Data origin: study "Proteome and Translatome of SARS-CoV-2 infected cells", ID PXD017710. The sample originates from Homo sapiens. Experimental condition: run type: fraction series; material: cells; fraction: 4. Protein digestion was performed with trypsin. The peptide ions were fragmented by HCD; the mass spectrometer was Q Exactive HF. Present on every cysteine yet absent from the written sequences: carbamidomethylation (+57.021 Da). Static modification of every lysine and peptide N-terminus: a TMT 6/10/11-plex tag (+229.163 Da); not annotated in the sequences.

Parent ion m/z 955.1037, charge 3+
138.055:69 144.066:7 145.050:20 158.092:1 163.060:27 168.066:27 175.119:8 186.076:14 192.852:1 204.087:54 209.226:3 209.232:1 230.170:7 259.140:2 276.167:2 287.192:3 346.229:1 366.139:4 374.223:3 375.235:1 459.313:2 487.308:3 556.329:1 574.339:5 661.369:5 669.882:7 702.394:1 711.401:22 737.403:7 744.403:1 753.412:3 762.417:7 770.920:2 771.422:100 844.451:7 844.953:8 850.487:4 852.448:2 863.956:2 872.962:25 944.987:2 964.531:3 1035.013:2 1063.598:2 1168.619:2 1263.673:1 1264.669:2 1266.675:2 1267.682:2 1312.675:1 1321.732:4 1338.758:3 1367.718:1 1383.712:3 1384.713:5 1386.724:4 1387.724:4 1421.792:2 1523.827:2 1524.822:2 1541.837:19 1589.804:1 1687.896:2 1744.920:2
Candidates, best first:
  GSLSYLN(+1524.53)VTR, 0.90
Modified residues: an N-glycan of composition HexNAc2Hex6Fuc1 on N7
Formula: C114[13C]4H196N17[15N]O62
Monoisotopic mass: 2862.2842 Da
Error: +1.8 ppm
Bonds covered: 9 of 9
Protein: Cathepsin D (CTSD, P07339)
Observed mass: 2862.289 Da
Order taken from the database: none
Peaks accounted for: [(138.055, "HexNAc fragment oxonium"), (144.066, "HexNAc fragment oxonium"), (158.092, "y1-NH3"), (168.066, "HexNAc-2H2O oxonium"), (175.119, "y1"), (186.076, "HexNAc-H2O oxonium"), (204.087, "HexNAc oxonium"), (230.170, "intact tag"), (259.140, "y2-NH3"), (276.167, "y2"), (287.192, "b1"), (346.229, "a2"), (366.139, "HexHexNAc oxonium"), (374.223, "b2"), (375.235, "y3"), (459.313, "a3"), (487.308, "b3"), (556.329, "b4-H2O"), (574.339, "b4"), (669.882, "Y0 2+"), (737.403, "b5"), (771.422, "Y1 2+"), (844.451, "Y1+Fuc 2+"), (844.953, "Y1+Fuc 2+ M+1"), (850.487, "b6"), (872.962, "Y2 2+"), (964.531, "b7"), (1035.013, "Y4 2+"), (1063.598, "b8"), (1338.758, "Y0"), (1541.837, "Y1"), (1687.896, "Y1+Fuc"), (1744.920, "Y2")]